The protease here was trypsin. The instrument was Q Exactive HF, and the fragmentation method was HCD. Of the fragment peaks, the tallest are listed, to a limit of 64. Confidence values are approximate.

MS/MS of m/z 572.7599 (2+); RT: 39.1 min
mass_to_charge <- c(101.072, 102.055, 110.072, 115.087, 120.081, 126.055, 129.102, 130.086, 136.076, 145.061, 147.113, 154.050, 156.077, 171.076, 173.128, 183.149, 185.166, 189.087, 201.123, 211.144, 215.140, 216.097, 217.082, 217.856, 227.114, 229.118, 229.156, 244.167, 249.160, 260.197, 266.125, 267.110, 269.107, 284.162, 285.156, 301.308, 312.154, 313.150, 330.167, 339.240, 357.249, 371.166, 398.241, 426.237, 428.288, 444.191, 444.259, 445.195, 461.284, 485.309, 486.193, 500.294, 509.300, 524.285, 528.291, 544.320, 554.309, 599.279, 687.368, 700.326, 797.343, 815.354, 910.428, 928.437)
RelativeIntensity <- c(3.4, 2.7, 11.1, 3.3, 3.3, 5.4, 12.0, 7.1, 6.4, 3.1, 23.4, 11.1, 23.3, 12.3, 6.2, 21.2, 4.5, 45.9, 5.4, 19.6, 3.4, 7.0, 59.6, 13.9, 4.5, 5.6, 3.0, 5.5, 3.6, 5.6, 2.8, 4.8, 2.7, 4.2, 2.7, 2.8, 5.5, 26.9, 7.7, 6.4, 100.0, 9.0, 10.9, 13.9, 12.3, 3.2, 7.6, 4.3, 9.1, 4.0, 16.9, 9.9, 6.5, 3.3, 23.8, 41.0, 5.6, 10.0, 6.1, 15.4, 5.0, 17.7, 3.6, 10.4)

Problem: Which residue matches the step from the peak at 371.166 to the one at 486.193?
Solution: Subtraction gives 115.027, which matches the residue mass of aspartate (D) (115.027).

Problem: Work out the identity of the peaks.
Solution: b2+ (217.082), a2+ (189.087), y1+ (156.077), y7+ (815.354), y4+ (486.193), y6+ (700.326), Imm-H (110.072), y8+ (928.437), y5+ (599.279), y3+ (371.166), b3+ (330.167), b3-H2O+ (312.154), y7-H2O+ (797.343), y2-NH3+ (267.110), b4+ (445.195), y8-H2O+ (910.428), Imm-Q (101.072), y2-H2O+ (266.125), Imm-E (102.055)

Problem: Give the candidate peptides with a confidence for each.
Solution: SELDTIDSQH
ID confidence: confident